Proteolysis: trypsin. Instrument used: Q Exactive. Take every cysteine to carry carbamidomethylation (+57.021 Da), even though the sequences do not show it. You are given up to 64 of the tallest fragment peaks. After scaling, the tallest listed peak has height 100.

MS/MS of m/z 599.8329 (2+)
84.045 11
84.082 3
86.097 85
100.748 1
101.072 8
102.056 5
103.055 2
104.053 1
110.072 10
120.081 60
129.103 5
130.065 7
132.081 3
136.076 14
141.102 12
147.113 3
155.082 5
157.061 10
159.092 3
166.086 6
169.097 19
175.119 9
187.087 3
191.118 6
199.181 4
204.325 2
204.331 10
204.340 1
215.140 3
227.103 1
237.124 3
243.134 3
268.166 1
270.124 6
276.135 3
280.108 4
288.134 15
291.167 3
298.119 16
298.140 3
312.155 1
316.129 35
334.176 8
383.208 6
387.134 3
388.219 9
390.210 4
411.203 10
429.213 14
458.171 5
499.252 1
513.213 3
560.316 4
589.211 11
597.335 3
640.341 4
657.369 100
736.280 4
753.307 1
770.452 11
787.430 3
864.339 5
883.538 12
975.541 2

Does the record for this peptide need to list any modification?
No modifications to list.

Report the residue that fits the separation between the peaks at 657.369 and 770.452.
The gap is 113.083, which matches leucine or isoleucine (L/I), residue mass 113.084.

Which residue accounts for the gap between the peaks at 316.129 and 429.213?
Taking the difference yields 113.084, in agreement with leucine or isoleucine (L/I), residue mass 113.084.

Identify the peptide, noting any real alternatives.
EWLIPGLSQR
Match probability: 99%

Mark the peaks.
imm(E-H2O) 84.045 | imm(L/I) 86.097 | imm(Q) 101.072 | a1 102.056 | internal PG 155.082 | imm(W) 159.092 | y1 175.119 | internal IPG 268.166 | a2 288.134 | b2-H2O 298.119 | b2 316.129 | y3 390.210 | b3-H2O 411.203 | b3 429.213 | y5 560.316 | y6-NH3 640.341 | y6 657.369 | y7 770.452 | y8 883.538